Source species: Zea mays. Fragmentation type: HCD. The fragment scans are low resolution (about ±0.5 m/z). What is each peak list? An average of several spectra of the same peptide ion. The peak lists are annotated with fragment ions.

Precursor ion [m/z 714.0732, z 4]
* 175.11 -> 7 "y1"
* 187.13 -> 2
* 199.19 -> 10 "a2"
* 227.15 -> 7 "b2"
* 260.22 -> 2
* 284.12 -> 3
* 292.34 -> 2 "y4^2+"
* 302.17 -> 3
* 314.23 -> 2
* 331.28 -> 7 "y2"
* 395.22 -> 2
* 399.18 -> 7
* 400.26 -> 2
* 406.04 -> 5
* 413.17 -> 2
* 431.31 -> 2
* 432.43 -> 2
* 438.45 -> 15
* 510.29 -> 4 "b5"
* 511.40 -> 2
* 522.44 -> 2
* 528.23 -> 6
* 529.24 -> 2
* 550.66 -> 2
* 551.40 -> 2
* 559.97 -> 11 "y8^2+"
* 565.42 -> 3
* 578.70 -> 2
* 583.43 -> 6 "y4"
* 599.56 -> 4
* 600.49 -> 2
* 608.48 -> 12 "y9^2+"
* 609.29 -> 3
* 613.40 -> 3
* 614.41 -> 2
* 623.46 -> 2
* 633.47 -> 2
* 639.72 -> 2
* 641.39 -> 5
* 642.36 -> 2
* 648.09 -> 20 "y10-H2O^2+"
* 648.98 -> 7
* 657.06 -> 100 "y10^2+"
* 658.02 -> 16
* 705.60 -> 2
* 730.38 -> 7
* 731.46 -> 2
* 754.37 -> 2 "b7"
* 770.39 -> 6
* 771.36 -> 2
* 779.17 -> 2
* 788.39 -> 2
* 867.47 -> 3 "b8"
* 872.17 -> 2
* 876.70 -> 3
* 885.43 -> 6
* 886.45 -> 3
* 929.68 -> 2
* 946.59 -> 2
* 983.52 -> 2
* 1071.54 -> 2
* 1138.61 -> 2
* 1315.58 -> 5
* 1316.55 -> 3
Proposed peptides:
* LLPEGDELEDGEEDPPPHWDHDRR - almost certain, 99%
Mods: none; Chemical formula: C122H177N35O45; Calculated monoisotopic mass: 2852.2638 Da; Explained intensity: 52%; Residues whose order the peaks leave open: P3-G5, D6-E7, E9-D14, P17-D20, H21-D22